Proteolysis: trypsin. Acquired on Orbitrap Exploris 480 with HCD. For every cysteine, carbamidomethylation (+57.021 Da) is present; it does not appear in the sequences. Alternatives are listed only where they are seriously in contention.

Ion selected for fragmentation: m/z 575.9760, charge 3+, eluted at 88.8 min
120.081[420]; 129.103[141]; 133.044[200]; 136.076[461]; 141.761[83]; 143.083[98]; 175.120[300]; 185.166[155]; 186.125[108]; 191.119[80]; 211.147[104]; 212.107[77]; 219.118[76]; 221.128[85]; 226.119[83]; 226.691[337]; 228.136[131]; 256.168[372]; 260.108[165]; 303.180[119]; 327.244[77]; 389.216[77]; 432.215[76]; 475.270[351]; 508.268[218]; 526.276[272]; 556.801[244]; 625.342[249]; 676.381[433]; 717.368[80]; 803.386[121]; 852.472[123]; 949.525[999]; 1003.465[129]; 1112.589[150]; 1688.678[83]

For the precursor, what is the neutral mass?
Neutral mass: 1724.906 Da; formula: (m/z − 1.00728) × 3.

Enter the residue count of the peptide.
Number of residues: 16.

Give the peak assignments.
- 175.120: y1
- 389.216: y3
- 526.276: y4
- 625.342: y5
- 852.472: y7
- 949.525: y8
- 475.270: y8++
- 1112.589: y9
- 556.801: y9++
- 143.083: b2
- 256.168: b3
- 508.268: y4-H2O
- 228.136: int. NL
- 260.108: int. AGM
- 136.076: imm. Y

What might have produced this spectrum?
AALVAGMYPNLVHVDR
Chance of being right: 99%